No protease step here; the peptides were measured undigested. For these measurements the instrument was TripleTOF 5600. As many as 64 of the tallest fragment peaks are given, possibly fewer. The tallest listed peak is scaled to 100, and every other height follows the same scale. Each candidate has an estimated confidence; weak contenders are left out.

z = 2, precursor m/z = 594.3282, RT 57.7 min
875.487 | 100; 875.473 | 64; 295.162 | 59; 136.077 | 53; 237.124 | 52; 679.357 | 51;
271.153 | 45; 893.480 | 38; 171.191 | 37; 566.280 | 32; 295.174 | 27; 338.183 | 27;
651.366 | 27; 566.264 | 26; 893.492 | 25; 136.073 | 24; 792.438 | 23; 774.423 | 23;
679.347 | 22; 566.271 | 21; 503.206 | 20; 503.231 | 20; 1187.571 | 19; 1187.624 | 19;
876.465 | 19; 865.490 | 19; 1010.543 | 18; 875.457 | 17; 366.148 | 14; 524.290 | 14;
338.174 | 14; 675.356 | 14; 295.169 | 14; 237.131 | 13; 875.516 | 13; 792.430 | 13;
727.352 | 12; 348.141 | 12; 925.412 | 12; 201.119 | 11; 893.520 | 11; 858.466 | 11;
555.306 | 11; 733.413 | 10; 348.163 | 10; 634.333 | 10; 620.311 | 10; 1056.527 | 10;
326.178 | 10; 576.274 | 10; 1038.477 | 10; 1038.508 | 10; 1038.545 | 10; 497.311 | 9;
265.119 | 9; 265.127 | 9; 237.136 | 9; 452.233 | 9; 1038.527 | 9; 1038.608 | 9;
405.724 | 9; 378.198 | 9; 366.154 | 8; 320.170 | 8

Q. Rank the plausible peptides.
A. SLHNNLLTYL [secure, 99%]

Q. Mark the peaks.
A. 136.077: immonium Y, 295.162: y2, 320.170: b3-18, 338.183: b3, 366.154: int(HNN), 378.198: y3-18, 452.233: b4, 566.271: b5, 679.357: b6, 774.423: b7-18, 792.438: b7, 865.490: a8, 875.473: b8-18, 876.465: b8-17, 893.480: b8, 1038.545: b9-18, 1056.527: b9

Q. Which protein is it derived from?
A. Leucine-rich repeat-containing protein 58 (LRRC58, Q96CX6), residues 218 to 227.

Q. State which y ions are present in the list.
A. y2.